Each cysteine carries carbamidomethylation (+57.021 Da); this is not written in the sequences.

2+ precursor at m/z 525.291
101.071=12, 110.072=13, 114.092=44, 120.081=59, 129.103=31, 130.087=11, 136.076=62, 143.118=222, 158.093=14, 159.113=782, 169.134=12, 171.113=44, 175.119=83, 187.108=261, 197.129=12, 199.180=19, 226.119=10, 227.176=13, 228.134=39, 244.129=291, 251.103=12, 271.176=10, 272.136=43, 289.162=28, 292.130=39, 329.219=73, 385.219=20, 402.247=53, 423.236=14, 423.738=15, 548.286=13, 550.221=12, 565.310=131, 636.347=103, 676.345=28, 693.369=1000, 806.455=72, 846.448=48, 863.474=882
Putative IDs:
1. SVGIGAYLNR	99%
Mods: none
Molecular formula: C46H76N14O14
Intensity explained: 92%
Bonds covered: 8 of 9
From protein: Acetyl-CoA carboxylase, putative (Tb08.10K10.720, Q57YR7)
Location: 1677-1686
Taxon: Trypanosoma brucei
Measured neutral mass: 1048.567 Da
Peak labels:
101.071=12 "unknown", 110.072=13 "unknown", 114.092=44 "unknown", 120.081=59 "unknown", 129.103=31 "unknown", 130.087=11 "unknown", 136.076=62 "Imm-Y", 143.118=222 "int(GI-CO)", 158.093=14 "y1-NH3", 159.113=782 "a2", 169.134=12 "unknown", 171.113=44 "int(GI)", 175.119=83 "y1", 187.108=261 "b2", 197.129=12 "unknown", 199.180=19 "unknown", 226.119=10 "b3-H2O", 227.176=13 "unknown", 228.134=39 "int(LN)", 244.129=291 "b3", 251.103=12 "unknown", 271.176=10 "unknown", 272.136=43 "y2-NH3", 289.162=28 "y2", 292.130=39 "int(GAY)", 329.219=73 "unknown", 385.219=20 "y3-NH3", 402.247=53 "y3", 423.236=14 "unknown", 423.738=15 "unknown", 548.286=13 "y4-NH3", 550.221=12 "unknown", 565.310=131 "y4", 636.347=103 "y5", 676.345=28 "y6-NH3", 693.369=1000 "y6", 806.455=72 "y7", 846.448=48 "y8-NH3", 863.474=882 "y8"

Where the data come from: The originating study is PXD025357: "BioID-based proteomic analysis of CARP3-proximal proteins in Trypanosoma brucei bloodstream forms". Species: Trypanosoma brucei. Enzyme used for proteolysis: trypsin. Mass spectrometer: Q Exactive. Fragment m/z values are singly charged equivalents where a charge could be assigned, and as recorded otherwise.